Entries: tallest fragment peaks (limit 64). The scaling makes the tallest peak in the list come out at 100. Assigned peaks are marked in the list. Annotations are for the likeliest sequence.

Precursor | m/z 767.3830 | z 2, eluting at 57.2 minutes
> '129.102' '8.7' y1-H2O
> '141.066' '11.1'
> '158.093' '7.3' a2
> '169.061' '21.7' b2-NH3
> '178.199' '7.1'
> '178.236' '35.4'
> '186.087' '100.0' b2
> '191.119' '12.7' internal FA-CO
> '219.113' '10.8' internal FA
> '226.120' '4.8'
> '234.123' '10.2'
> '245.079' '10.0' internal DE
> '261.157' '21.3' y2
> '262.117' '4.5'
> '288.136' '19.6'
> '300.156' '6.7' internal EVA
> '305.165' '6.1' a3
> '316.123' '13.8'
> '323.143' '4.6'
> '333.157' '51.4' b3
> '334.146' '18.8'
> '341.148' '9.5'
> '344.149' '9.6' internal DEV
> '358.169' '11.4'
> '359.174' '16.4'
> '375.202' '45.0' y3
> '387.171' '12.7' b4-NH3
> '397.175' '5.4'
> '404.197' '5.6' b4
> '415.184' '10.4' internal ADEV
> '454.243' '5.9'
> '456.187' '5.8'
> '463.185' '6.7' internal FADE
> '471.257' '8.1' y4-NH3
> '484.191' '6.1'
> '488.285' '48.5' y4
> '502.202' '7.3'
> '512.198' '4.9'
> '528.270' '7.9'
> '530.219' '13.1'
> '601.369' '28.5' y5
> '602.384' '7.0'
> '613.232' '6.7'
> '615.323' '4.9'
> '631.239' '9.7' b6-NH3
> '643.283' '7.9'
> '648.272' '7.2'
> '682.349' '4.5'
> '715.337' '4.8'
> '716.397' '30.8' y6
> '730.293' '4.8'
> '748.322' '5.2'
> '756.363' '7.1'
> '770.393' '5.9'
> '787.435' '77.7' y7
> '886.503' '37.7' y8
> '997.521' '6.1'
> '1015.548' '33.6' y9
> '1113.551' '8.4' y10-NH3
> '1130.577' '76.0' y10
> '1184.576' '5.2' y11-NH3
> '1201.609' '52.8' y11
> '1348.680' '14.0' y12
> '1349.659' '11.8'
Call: ANFADEVADILNNK
How sure: 99%
PTMs: none
Precursor error: +2.8 ppm
Bonds covered: 11 of 13
Protein match: Multifunctional fusion protein (tsf, M9PRZ8)
Precursor neutral mass: 1532.751 Da

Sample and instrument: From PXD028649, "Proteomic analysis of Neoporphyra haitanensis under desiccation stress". The biological material was derived from Pyropia haitanensis. The sample: material: thalli; treatment: hydrated (control). The enzyme used for digestion was trypsin. Acquired on Orbitrap Fusion Lumos with HCD.